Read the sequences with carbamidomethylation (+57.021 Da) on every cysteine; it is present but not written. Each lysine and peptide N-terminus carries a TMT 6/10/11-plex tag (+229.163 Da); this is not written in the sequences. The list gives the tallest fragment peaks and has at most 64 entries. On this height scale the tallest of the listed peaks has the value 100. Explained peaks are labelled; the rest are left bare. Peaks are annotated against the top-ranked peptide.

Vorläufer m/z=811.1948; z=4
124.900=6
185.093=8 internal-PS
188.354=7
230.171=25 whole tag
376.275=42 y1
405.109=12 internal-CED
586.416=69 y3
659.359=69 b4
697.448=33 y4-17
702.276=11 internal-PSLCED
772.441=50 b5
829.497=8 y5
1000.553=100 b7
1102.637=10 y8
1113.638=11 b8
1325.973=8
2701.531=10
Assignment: NLSDLIDLVPSLCEDLLSSVDQPLK
Match confidence: highly likely, 90%
Modified residues: only the fixed ones
Chemical formula: C137[13C]8H243N31[15N]2O47S
Mass error: -2.1 ppm
Share of listed intensity explained: 94%
Backbone bonds with an ion: 8 of 24
Source protein: F-actin-capping protein subunit beta (capzb, A0A8M3AUB3)
Order not fixed by the main ion series: N1-D4, I6-D7, V9-L17, S18-V20, D21-Q22, P23-L24

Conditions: The sample was prepared from Danio rerio. The sample: material: testis; time: 21 days exposure. Digestion: trypsin. The instrument in this experiment was Q Exactive.